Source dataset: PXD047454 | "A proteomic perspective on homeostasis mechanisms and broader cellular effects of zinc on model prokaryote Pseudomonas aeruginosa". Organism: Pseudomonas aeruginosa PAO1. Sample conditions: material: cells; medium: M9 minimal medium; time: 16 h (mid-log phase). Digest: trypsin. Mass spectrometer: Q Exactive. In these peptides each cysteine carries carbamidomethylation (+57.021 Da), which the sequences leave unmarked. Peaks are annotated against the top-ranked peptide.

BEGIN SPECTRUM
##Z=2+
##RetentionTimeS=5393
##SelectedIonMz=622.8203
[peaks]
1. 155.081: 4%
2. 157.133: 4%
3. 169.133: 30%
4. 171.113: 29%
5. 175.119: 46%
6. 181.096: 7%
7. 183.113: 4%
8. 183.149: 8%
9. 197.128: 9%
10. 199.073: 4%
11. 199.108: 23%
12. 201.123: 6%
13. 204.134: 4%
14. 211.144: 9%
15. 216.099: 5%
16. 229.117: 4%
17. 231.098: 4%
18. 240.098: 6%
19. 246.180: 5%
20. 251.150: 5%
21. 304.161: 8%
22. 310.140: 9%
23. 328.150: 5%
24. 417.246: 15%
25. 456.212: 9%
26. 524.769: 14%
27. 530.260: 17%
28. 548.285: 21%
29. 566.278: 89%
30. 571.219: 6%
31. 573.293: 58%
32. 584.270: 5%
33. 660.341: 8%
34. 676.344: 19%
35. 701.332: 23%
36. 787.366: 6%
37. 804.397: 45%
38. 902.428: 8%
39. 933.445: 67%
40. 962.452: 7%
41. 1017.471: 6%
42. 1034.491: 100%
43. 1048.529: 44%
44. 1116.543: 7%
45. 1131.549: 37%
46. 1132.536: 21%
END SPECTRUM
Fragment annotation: y1 +R (175.119); y2 +E (304.161); y3 +L (417.246); y4 +M (548.285); y5 +Q (676.344); y6 +Q (804.397); y7 +E (933.445); y8 +T (1034.491); y9 +P (1131.549); y9++ (566.278); b2 +IP (211.144); y8-NH3 (1017.471); a2 (183.149); internal-PT-CO (171.113); internal-PT-H2O (181.096); internal-PT (199.108); internal-TE (231.098); internal-PTE-H2O (310.140); internal-PTE (328.150); internal-PTEQQ (584.270)
Possible identities:
* IPTEQQMLER: high
Mass error: +2.4 ppm; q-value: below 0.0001; Species: Pseudomonas aeruginosa